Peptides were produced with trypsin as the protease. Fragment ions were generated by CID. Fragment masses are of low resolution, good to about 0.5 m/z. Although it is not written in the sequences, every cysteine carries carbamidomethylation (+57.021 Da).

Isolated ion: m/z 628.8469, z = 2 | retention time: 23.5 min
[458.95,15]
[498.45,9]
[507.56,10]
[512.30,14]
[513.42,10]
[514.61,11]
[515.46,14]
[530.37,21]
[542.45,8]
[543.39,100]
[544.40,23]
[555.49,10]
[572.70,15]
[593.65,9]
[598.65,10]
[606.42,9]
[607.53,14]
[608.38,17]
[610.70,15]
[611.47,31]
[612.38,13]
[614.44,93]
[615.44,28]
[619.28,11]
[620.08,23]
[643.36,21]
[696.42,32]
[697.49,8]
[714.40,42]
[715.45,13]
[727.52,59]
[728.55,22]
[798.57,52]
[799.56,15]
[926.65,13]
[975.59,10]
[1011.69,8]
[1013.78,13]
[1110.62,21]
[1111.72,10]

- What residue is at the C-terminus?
  Lysine, written K.

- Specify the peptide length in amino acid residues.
  Residue count: 13.

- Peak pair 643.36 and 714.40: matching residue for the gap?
  Subtraction gives 71.04, which matches the residue mass of alanine (A) (71.04).

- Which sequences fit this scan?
  GSVSQALAPEAVK
Probability correct: 0.99
Alternatives: none

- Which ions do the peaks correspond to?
  543.39 y5, 614.44 y6, 727.52 y7, 798.57 y8, 926.65 y9, 1013.78 y10, 507.56 y10++, 530.37 b6, 643.36 b7, 714.40 b8, 1011.69 b11, 1110.62 b12, 512.30 b6-H2O, 696.42 b8-H2O, 620.08 p-H2O++, 544.40 y5 isotope, 615.44 y6 isotope, 697.49 b8-H2O isotope, 715.45 b8 isotope, 728.55 y7 isotope, 799.56 y8 isotope, 1111.72 b12 isotope

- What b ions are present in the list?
  b6, b7, b8, b11 and b12.

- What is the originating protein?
  Aspartate-semialdehyde dehydrogenase (asd, Q04797), residues 76 to 88.